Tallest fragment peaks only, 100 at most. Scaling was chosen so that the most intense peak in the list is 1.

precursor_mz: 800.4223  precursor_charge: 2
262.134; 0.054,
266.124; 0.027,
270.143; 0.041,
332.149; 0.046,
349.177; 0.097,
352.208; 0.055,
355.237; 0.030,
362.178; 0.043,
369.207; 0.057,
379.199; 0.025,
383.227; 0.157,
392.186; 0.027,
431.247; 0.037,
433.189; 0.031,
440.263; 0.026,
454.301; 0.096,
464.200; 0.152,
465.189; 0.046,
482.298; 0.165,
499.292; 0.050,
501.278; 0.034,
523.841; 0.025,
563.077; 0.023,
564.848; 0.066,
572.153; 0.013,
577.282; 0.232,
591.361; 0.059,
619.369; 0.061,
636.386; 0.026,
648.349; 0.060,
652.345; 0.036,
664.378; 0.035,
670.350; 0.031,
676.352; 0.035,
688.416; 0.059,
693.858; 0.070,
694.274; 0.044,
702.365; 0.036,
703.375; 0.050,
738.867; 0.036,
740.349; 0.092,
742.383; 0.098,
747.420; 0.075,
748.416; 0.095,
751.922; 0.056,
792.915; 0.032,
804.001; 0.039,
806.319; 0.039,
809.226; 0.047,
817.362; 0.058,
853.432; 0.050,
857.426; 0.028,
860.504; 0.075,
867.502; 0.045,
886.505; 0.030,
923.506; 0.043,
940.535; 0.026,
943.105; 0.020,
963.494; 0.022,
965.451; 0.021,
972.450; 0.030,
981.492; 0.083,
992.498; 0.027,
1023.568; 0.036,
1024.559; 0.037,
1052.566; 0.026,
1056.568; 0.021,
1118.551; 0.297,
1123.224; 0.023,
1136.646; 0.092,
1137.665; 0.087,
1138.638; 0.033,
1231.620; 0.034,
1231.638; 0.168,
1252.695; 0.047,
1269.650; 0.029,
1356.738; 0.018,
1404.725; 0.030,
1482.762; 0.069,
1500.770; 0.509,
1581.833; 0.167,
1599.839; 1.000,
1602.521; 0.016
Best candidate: VPTAIHQLYLDSN[Deamidated]K
Estimated confidence: 90%
Alternative assignments: none
Calculated monoisotopic mass: 1598.8304 Da; Bond coverage: 10 of 13; Protein's organism: Homo sapiens
What each peak is: 349.177 = y3; 464.200 = y4; 577.282 = y5; 740.349 = y6; 853.432 = y7; 981.492 = y8; 1118.551 = y9; 1231.638 = y10; 702.365 = y12^2; 1500.770 = y13; 482.298 = b5; 747.420 = b7; 860.504 = b8; 1023.568 = b9; 1136.646 = b10; 332.149 = y3-17; 963.494 = y8-18; 693.858 = y12-17^2; 1482.762 = y13-18; 742.383 = y13-17^2; 454.301 = a5; 1599.839 = parent; 266.124 = int. HQ; 383.227 = int. PTAI; 648.349 = int. PTAIHQ

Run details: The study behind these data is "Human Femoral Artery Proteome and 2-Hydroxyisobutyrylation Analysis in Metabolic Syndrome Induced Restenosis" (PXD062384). The sample under study is from Homo sapiens. The protein sample was treated with trypsin for digestion. The instrument in this experiment was timsTOF Pro. Fragments with a clear isotope pattern were recalculated as singly charged ions.